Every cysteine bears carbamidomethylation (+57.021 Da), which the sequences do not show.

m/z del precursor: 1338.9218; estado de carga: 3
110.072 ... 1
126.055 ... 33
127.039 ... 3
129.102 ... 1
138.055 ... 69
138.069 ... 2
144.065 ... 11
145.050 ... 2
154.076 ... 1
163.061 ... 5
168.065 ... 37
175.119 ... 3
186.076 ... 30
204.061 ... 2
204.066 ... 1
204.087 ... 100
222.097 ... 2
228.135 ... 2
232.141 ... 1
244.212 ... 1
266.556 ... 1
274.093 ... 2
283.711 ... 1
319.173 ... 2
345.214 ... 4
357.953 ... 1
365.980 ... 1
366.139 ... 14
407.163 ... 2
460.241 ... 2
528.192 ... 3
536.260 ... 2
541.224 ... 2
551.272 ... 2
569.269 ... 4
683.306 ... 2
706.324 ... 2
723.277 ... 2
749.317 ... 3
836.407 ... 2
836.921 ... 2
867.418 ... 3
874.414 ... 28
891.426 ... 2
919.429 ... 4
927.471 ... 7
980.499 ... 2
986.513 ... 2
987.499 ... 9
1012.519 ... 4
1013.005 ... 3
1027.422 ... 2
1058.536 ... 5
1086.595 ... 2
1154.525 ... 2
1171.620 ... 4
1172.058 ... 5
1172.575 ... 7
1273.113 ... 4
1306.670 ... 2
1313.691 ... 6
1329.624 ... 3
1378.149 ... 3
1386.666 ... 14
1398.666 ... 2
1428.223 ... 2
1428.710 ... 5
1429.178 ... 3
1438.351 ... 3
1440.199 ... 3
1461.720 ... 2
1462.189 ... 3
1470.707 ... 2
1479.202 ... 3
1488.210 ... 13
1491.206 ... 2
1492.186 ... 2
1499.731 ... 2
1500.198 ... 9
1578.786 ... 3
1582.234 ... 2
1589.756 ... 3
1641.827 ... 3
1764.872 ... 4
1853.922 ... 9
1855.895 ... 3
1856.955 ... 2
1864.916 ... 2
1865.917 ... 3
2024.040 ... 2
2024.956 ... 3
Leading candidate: NISDGFDGIPDNVDAALALPAHSYSGR plus an N-glycan near 1241 Da; its composition is open, taking the precursor as the M+1 isotope peak (0.90)
Observed mass: 4013.744 Da
Fragment matches: 175.119: y1+, 232.141: y2+, 319.173: y3+, 569.269: y5+, 706.324: y6+, 874.414: y8+, 987.499: y9+, 1058.536: y10+, 1171.620: y11+, 1313.691: y13+, 1428.710: y14+, 1641.827: y16+, 1853.922: y18+, 927.471: y18++, 2024.040: y20+, 1012.519: y20++, 1172.058: y23++, 1273.113: y25++, 1329.624: y26++, 228.135: b2+, 749.317: b7+, 919.429: b9+, 891.426: a9+, 138.055: HexNAc fragment oxonium, 144.065: HexNAc fragment oxonium, 168.065: HexNAc-2H2O oxonium, 186.076: HexNAc-H2O oxonium, 204.087: HexNAc oxonium, 366.139: HexHexNAc oxonium, 528.192: Hex2HexNAc oxonium, 1386.666: Y0++, 1488.210: Y1++, 1589.756: Y2++, 541.224: internal-PDNVD, 110.072: imm H

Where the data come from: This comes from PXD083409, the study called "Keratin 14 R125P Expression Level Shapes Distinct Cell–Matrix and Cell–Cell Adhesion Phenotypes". The material is from Homo sapiens. The study asks how the expression level of the dominant keratin 14 R125P mutation, which causes epidermolysis bullosa simplex, reshapes the adhesome and matrisome. Integrin adhesion complexes were isolated from isogenic human keratinocyte lines expressing defined ratios of wild-type and mutant K14 and quantified by label-free spectral-count proteomics. Sample details: material: integrin adhesion complexes from keratinocytes; time: 72 h culture; extract: DTBP-crosslinked integrin adhesion complex isolation, in-gel trypsin digestion. Proteolysis was carried out with trypsin. MS/MS acquired on Q Exactive HF.